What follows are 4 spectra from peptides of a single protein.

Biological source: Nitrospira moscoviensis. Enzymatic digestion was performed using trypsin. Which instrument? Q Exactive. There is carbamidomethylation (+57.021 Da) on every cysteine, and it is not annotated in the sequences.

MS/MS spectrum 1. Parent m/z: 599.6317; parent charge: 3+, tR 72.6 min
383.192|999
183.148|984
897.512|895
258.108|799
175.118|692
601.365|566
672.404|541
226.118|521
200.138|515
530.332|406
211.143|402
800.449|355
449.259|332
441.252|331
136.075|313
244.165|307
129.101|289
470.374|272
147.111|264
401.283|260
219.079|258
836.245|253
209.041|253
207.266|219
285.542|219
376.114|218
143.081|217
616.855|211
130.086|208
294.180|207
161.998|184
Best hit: AADMEPIGDPQAAELLR
Confidence: high
Other contenders: n/a
Fragment ions: 143.081 [b2] | 175.118 [y1] | 183.148 [int PI-CO] | 211.143 [int PI] | 226.118 [int PQ] | 258.108 [b3] | 376.114 [int DME] | 383.192 [int PIGD] | 401.283 [y3] | 449.259 [y8(2+)] | 530.332 [y4] | 601.365 [y5] | 672.404 [y6] | 897.512 [y8]

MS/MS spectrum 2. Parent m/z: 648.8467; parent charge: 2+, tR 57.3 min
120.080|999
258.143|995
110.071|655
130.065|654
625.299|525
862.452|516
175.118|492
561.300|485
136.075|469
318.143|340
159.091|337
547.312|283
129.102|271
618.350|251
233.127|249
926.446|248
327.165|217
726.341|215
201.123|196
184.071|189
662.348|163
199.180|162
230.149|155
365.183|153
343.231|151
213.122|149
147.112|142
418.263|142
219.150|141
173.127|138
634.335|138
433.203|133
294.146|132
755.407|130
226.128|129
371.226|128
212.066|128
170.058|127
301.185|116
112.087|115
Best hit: SGLISITPYAM[Oxidation]K
Confidence: high
Other contenders: n/a
Fragment ions: 129.102 [y1-H2O] | 136.075 [immonium Y] | 147.112 [y1] | 230.149 [a3] | 258.143 [b3] | 294.146 [y2] | 301.185 [y3-CH4SO] | 343.231 [a4] | 365.183 [y3] | 371.226 [b4] | 433.203 [int TPYA] | 561.300 [y5-CH4SO] | 625.299 [y5] | 662.348 [y6-CH4SO] | 726.341 [y6]

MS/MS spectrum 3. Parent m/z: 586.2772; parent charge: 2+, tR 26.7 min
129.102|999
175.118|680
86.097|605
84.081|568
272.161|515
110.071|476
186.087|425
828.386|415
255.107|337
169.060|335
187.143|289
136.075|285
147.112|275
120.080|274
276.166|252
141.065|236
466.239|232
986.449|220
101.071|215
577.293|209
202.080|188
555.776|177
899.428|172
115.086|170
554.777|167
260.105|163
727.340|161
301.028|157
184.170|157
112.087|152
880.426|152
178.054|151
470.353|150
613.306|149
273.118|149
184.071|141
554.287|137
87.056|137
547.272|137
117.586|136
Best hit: ANSATNFYQR
Confidence: high
Other contenders: n/a
Fragment ions: 87.056 [immonium N] | 101.071 [immonium Q] | 112.087 [immonium R-NH3] | 120.080 [immonium F] | 136.075 [immonium Y] | 169.060 [b2-NH3] | 175.118 [y1] | 186.087 [b2] | 255.107 [b3-H2O] | 273.118 [b3] | 466.239 [y3] | 613.306 [y4] | 727.340 [y5] | 828.386 [y6] | 899.428 [y7] | 986.449 [y8]

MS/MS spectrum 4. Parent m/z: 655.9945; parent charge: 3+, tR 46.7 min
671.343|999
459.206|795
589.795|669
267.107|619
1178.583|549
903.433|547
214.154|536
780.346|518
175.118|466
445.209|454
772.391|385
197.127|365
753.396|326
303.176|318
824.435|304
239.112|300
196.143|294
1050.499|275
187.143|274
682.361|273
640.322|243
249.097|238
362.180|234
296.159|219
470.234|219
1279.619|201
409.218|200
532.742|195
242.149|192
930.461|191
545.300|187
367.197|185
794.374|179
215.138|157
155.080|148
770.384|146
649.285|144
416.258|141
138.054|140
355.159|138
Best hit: QIAAM[Oxidation]GVTPEQAAHEIQR
Confidence: high
Other contenders: n/a
Fragment ions: 175.118 [y1] | 214.154 [a2] | 242.149 [b2] | 296.159 [b3-NH3] | 303.176 [y2] | 355.159 [int PEQ] | 367.197 [b4-NH3] | 416.258 [y3] | 545.300 [y4] | 589.795 [y10(2+)] | 640.322 [y11(2+)] | 682.361 [y5] | 753.396 [y6] | 770.384 [b8-H2O] | 824.435 [y7] | 1178.583 [y10] | 1279.619 [y11]
Likely co-fragmented peptide: HELIDGDHFMTPSPNTR (3+), giving 267.107 [b2] | 671.343 [y6] | 772.391 [y7] | 780.346 [b7] | 903.433 [y8] | 1050.499 [y9]

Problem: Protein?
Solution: Putative helicase (NITMOv2_3787, A0A0K2GGT4).

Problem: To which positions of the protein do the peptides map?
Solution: SGLISITPYAMK (50-61), ANSATNFYQR (84-93), AADMEPIGDPQAAELLR (458-474), QIAAMGVTPEQAAHEIQR (475-492).

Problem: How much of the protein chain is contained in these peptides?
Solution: The protein has 593 residues and they cover 57 of them (10%).